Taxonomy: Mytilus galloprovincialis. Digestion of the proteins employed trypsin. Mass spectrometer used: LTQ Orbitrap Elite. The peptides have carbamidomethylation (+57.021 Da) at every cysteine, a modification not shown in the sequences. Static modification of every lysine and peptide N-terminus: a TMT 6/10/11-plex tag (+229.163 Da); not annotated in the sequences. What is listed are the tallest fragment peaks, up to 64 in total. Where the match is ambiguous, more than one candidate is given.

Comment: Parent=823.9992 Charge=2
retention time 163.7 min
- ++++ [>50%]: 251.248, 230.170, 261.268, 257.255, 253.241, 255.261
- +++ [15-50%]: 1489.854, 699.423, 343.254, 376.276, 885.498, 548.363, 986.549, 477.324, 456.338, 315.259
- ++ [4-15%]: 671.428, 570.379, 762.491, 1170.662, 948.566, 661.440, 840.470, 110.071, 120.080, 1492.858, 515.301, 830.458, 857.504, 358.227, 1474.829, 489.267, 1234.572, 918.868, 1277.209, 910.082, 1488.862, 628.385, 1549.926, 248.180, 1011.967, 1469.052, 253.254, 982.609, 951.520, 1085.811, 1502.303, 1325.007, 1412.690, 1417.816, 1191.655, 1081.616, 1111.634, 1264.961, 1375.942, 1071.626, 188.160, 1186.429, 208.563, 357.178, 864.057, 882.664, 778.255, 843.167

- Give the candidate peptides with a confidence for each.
  1. LLNEWTIATK	very high

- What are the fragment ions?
  230.170 is whole tag, 315.259 is a1, 343.254 is b1, 357.178 is int(LNE), 376.276 is y1, 456.338 is b2, 477.324 is y2, 548.363 is y3, 570.379 is b3, 661.440 is y4, 671.428 is a4, 699.423 is b4, 762.491 is y5, 857.504 is a5, 885.498 is b5, 948.566 is y6, 986.549 is b6, 1081.616 is b7-H2O, 1170.662 is b8, 1191.655 is y8

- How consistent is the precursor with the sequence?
  Calculated m/z 823.9977 implies an error of +1.8 ppm.

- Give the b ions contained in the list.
  b1, b2, b3, b4, b5, b6 and b8.

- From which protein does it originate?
  RNA-binding protein 25 (MGAL_10B064059, A0A8B6GAV0), residues 138 to 147.

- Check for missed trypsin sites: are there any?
  None present.